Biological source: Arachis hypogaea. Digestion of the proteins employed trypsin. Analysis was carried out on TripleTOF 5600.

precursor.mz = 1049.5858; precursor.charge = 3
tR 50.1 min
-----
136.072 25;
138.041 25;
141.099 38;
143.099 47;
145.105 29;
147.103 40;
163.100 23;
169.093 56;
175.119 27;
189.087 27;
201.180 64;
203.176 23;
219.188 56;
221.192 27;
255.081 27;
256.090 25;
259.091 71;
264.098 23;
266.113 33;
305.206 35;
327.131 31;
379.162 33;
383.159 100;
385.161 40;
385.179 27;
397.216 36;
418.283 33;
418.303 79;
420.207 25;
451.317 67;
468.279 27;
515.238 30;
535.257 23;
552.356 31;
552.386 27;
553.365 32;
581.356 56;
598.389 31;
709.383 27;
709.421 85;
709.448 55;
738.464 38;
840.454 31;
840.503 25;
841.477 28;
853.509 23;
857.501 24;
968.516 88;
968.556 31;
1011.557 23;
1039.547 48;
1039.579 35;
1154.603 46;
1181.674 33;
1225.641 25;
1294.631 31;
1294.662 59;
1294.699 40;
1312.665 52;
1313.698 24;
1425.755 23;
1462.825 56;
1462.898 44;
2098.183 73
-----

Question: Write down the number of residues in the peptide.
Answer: Residue count: 23.

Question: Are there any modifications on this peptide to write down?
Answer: Yes, an iTRAQ 8-plex tag on the N-terminus, deamidation on N7 and an iTRAQ 8-plex tag on K23.

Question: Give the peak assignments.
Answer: b1 at 418.303 | y1 at 451.317 | y2 at 552.356 | a2 at 553.365 | b2 at 581.356 | b3 at 709.421 | y4 at 738.464 | b4 at 840.454 | y5 at 853.509 | b5 at 968.516 | y15^2+ at 968.556 | a6 at 1011.557 | b6 at 1039.547 | b7 at 1154.603 | b9-H2O at 1294.631 | b9 at 1312.665 | b10 at 1425.755

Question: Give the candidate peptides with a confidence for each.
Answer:
1. [+304.2054]-LYQMQAN[+0.9840]GTLLFPAINVNDSVTK[+304.2054] 0.90

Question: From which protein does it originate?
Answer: Adenosylhomocysteinase (Ahy_B03g061767, A0A444ZRU7), residues 213 to 235.

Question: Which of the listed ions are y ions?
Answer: y1, y2, y4, y5 and y15.

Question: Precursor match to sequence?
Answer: Expected m/z 1049.5720; deviation +13.1 ppm.